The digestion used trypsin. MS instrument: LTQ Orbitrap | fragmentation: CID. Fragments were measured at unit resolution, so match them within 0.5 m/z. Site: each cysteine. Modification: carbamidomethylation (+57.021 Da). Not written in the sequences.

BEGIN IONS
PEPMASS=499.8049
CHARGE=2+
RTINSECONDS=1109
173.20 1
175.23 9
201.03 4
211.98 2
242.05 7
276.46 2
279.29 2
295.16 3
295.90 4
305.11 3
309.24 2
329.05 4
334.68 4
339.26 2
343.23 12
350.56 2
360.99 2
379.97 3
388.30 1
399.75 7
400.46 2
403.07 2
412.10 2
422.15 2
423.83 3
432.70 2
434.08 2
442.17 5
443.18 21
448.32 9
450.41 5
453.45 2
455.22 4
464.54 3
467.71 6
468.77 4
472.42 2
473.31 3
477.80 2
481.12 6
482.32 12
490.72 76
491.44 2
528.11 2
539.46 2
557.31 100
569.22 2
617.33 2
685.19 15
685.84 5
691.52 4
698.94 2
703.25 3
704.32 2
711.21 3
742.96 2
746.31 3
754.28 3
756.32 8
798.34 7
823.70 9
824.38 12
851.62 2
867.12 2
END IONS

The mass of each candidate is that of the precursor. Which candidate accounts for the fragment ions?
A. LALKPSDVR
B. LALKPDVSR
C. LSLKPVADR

Answer: C, LSLKPVADR.

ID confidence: high, 99%
What each peak is:
y5: 557.31
p-H2O²⁺: 490.72
y8²⁺ or y4-NH3: 443.18
y6: 685.19
y6²⁺: 343.23
b8: 824.38
y1: 175.23
y7: 798.34
y7²⁺: 399.75
b2: 201.03